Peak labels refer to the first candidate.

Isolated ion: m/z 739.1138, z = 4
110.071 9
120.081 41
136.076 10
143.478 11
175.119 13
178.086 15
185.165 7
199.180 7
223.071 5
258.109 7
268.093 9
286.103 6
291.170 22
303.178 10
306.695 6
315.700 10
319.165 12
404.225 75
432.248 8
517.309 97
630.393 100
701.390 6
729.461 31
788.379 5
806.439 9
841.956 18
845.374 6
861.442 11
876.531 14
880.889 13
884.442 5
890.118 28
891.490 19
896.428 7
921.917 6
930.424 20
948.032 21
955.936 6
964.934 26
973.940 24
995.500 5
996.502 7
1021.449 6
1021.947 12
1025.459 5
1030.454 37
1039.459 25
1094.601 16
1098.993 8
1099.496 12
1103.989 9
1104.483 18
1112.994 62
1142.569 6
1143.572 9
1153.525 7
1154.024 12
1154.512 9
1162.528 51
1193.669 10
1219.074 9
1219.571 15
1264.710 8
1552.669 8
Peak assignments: 630.393 = y5 | 517.309 = y4 | 404.225 = y3 | 1112.994 = b20^2 | 1162.528 = b21^2 | 120.081 = imm F | 1030.454 = b19-H2O^2 | 729.461 = y6 | 890.118 = y24^3 | 964.934 = b18-H2O^2 | 1039.459 = b19^2 | 973.940 = b18^2 | 930.424 = b17^2 | 1104.483 = b20-NH3^2 | 1094.601 = y9 | 1219.571 = b22^2 iso1 | 876.531 = y7 | 880.889 = b16^2 | 175.119 = y1 | 1154.024 = b21-NH3^2 | 303.178 = y2 | 315.700 = y5^2 | 1193.669 = y10 | 1103.989 = b20-H2O^2 | 268.093 = b2-H2O | 1219.074 = b22^2 | 110.071 = imm H | 1264.710 = y11 | 1552.669 = b14 | 1153.525 = b21-H2O^2 | 258.109 = a2 | 306.695 = y5-H2O^2 | 921.917 = b17-NH3^2 | 701.390 = y12^2 | 845.374 = b15^2 | 286.103 = b2
Candidate sequences: {"[Acetyl]-NESGEDHSVDVELVHAVSMFVILTQR": 0.80}
Observed mass: 2952.426 Da

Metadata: Species sampled: Caenorhabditis elegans. Sample details: treatment: BS3 cross-linking; dose: 0.5 mM BS3; extract: in-gel trypsin digest of cross-linked bands. Protein cleavage by trypsin. The instrument was Orbitrap Ascend.